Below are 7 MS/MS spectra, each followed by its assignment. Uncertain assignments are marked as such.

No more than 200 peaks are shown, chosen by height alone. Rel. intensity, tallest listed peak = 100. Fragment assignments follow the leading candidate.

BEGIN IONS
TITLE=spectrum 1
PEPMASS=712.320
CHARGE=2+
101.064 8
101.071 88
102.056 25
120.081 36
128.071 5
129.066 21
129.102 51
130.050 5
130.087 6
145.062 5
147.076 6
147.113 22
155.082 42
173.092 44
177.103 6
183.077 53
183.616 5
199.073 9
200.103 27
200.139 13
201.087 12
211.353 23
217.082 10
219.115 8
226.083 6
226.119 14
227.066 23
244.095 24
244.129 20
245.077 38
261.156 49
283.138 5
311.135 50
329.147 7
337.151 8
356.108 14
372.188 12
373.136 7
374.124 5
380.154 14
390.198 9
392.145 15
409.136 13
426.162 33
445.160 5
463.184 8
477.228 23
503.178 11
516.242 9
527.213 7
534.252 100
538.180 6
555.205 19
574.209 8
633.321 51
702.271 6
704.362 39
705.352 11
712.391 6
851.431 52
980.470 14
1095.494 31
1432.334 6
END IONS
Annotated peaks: immonium Q (101.071), a1 (102.056), immonium F (120.081), y1-H2O (129.102), y1-NH3 (130.087), internal GS (145.062), y1 (147.113), a2 (173.092), b2-H2O (183.077), internal SQ[Deamidated]-H2O (199.073), internal AQ (200.103), b2 (201.087), internal SQ[Deamidated] (217.082), internal DE-H2O (227.066), internal QD (244.095), y2-NH3 (244.129), internal DE (245.077), y2 (261.156), b3-H2O (311.135), b3 (329.147), y3-H2O (372.188), internal QDE (373.136), y3 (390.198), internal DEF (392.145), b4-H2O (426.162), internal DEFA (463.184), y4 (477.228), y5-H2O (516.242), y5 (534.252), b5-H2O (555.205), y6 (633.321), b6-H2O (702.271), y7 (704.362), y8 (851.431), y9 (980.470), y10 (1095.494)
Putative IDs:
  EAQDEFAVGSQ[Deamidated]NK (high)
Modifications: deamidation on Q11
Intensity explained: 78%
From protein: Acetyl-CoA acetyltransferase (phaA, P14611)

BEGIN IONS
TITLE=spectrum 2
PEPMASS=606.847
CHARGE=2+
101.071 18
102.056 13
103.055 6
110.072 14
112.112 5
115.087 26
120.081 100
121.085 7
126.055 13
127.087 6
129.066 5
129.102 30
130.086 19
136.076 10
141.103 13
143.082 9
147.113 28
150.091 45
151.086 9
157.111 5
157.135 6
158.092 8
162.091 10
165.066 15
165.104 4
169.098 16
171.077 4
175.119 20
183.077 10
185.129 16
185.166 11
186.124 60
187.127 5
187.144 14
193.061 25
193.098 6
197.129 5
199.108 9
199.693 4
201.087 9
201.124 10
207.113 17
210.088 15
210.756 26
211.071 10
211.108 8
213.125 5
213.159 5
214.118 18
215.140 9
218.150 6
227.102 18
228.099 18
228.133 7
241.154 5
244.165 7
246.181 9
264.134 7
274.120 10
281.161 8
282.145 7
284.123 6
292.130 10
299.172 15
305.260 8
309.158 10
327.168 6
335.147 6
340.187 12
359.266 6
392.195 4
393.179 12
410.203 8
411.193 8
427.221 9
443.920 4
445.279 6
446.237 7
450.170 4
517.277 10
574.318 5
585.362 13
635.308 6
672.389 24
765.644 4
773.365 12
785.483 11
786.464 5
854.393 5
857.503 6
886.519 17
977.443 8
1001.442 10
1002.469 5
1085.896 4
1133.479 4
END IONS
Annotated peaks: immonium Q (101.071), immonium E (102.056), y1-H2O (129.102), y1-NH3 (130.086), a1 (143.082), y1 (147.113), b1 (171.077), b2-H2O (210.088), b2-NH3 (211.071), b2 (228.099), y2 (246.181), a3 (299.172), b3-H2O (309.158), b3 (327.168), internal PEL (340.187), y3 (359.266), b4-H2O (410.203), b4-NH3 (411.193), internal LSPE (427.221), y5 (585.362), y6 (672.389), y7 (785.483), y8 (886.519)
Putative IDs:
  [Acetyl]-QGVTLSPELVK (moderate)

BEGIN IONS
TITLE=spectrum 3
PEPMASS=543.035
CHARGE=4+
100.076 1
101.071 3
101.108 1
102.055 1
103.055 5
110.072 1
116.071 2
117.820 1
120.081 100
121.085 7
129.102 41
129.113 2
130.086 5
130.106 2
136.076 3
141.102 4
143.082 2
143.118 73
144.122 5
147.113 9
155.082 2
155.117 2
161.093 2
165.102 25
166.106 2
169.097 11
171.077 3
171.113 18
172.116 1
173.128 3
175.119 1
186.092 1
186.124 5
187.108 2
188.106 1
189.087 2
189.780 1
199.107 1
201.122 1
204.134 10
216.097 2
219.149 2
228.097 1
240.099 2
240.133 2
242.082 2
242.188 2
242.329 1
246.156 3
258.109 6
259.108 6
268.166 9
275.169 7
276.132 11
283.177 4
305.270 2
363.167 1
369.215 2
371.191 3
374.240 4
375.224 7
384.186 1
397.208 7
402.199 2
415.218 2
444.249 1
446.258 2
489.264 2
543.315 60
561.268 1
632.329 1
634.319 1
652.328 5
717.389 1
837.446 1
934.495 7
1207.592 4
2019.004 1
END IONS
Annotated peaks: immonium Q (101.071), immonium K (101.108), immonium F (120.081), immonium F M+1 (121.085), y1-H2O (129.102), y1-NH3 (130.086), y1-H2O M+1 (130.106), immonium Y (136.076), a2 (143.118), a2 M+1 (144.122), y1 (147.113), internal PG (155.082), internal ST-CO (161.093), internal ST-H2O (171.077), b2 (171.113), b2 M+1 (172.116), internal SI-CO (173.128), y2-H2O (186.124), y2-NH3 (187.108), internal ST (189.087), internal TP (199.107), internal SI (201.122), y2 (204.134), internal QS (216.097), internal IK (242.188), y3 (275.169), internal FQ (276.132), internal PGK (283.177), internal FQS (363.167), y4 (374.240), internal KN[Deamidated]GT (402.199), y5 (489.264), internal PGKYD (561.268), b18 3+ (632.329), b6 (634.319), y6 (652.328), y8 (837.446), y9 (934.495), y12 (1207.592)
Putative IDs:
  AVFQSTSIKN[Deamidated]GTPGKYDVAGK (high)
Modifications: deamidation on N10
Intensity explained: 65%
From protein: Polyisoprenoid-binding protein (H16_A3122, Q0K724)

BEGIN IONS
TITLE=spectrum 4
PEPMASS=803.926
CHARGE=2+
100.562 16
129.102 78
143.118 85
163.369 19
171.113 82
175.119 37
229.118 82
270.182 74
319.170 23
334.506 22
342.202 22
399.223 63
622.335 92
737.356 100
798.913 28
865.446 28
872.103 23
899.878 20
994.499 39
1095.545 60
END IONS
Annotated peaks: a2 (143.118), b2 (171.113), y1 (175.119), internal VE (229.118), b3 (270.182), y3 (319.170), internal LVE (342.202), b4 (399.223), y6 (622.335), y7 (737.356), y8 (865.446), y9 (994.499), y10 (1095.545)
Putative IDs:
  GLVEITEKN[Deamidated]GVFSGR (very high)
Modifications: deamidation on N9
Intensity explained: 79%
From protein: DUF2147 domain-containing protein (H16_A3181, Q0K6W5)

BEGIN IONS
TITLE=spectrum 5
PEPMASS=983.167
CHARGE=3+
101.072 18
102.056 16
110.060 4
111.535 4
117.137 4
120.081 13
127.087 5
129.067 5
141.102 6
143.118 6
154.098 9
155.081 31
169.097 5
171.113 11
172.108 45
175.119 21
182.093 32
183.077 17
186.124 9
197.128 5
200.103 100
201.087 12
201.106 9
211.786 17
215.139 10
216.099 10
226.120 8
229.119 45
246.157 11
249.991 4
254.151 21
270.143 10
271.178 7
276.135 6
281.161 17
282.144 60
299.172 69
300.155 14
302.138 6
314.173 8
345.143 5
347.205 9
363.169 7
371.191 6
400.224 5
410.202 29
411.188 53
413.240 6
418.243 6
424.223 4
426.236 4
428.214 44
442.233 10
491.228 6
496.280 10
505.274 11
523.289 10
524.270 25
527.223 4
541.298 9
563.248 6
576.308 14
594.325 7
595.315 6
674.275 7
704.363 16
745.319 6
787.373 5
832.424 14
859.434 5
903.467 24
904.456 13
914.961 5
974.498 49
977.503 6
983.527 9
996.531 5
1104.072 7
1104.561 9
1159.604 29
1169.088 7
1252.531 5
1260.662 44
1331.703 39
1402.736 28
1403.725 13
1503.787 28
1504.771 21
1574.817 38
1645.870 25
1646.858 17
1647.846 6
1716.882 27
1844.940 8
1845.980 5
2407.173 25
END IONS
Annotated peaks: a1 (101.072), immonium E (102.056), immonium F (120.081), internal AV-CO (143.118), internal AV (171.113), a2 (172.108), y1 (175.119), b2-H2O (182.093), b2-NH3 (183.077), b2 (200.103), internal AE (201.087), b2 M+1 (201.106), internal TN (216.099), internal VE (229.119), y2 (246.157), a3 (271.178), internal FQ (276.135), b3-H2O (281.161), b3-NH3 (282.144), b3 (299.172), internal AVE (300.155), internal EIA (314.173), internal ETN (345.143), y3 (347.205), internal TNF (363.169), y4-H2O (400.224), b4-H2O (410.202), b4-NH3 (411.188), internal AVEI (413.240), y4 (418.243), b4 (428.214), internal TNFQ (491.228), y5 (505.274), b5-H2O (523.289), b5-NH3 (524.270), b5 (541.298), y6 (576.308), b6-H2O (594.325), b6-NH3 (595.315), y7 (704.363), y8 (832.424), y9 (903.467), y10 (974.498), p-NH3 3+ (977.503), y20 2+ (996.531), y22 2+ (1104.072), y11 (1159.604), y12 (1260.662), y13 (1331.703), y14 (1402.736), y15 (1503.787), y16 (1574.817), y17 (1645.870), y18 (1716.882), y19 (1844.940), y24 (2407.173)
Putative IDs:
  QAVEIAETNFQAAATAATK[Carbamidomethyl]AAQQASATAR (high)
Modifications: carbamidomethylation on K19
Intensity explained: 78%
From protein: Phasin (phaP1, Q0KBV4)

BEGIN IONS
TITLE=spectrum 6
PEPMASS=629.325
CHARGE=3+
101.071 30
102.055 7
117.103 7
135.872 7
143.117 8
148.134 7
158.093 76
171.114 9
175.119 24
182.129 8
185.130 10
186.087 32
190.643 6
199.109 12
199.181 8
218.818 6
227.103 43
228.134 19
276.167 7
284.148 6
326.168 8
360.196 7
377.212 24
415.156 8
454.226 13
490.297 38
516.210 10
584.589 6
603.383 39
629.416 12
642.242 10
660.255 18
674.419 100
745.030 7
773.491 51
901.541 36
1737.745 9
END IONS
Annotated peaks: immonium Q (101.071), immonium E (102.055), internal VA-CO (143.117), a2 (158.093), internal VA (171.114), y1 (175.119), internal AL (185.130), b2 (186.087), internal PE-CO (199.109), internal PE (227.103), internal VQ (228.134), y2 (276.167), internal PEV (326.168), y3 (377.212), b4 (415.156), internal PEVQ (454.226), y4 (490.297), b5 (516.210), y5 (603.383), b7-H2O (642.242), b7 (660.255), y6 (674.419), y7 (773.491), y8 (901.541)
Putative IDs:
  [Carbamidomethyl]-GANDTGSPEVQVALLTTR (moderate)

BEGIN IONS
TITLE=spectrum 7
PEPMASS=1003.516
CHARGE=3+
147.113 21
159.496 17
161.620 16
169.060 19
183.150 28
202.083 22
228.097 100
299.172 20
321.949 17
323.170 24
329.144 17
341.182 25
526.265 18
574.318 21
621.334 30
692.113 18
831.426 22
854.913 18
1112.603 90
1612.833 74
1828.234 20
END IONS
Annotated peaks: y1 (147.113), internal SN (202.083), b2 (228.097), internal LQG (299.172), b3-H2O (323.170), internal QEA (329.144), b3 (341.182), b5 (526.265), y5 (574.318), b6-H2O (621.334), y7 (831.426), y10 (1112.603), y16 (1612.833)
Putative IDs:
  [Acetyl]-GQLQGLIDSAVSNAPSGSTAPLAAWQEAVK (very low)

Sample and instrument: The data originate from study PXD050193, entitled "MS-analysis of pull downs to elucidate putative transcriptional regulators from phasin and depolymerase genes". Source species: Cupriavidus necator H16. Enzyme used for proteolysis: trypsin. What were the spectra measured on? Q Exactive HF. Multiply charged fragments may be listed at their singly charged m/z, since the data were charge-deconvoluted.